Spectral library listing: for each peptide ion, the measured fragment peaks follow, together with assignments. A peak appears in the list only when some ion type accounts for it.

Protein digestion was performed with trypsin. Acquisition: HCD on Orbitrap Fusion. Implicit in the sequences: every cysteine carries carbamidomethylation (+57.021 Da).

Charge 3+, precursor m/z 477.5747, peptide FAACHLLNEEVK
129.102 100 y1-18
130.086 51 y1-17
147.113 91 y1
191.118 85 a2
219.113 31 b2
246.181 47 y2
491.272 37 y8^2+
571.288 22 y9^2+
606.805 34 y10^2+
618.309 24 y5
642.324 49 y11^2+
731.393 48 y6
844.474 49 y7
981.534 29 y8
Assignment confidence: 99%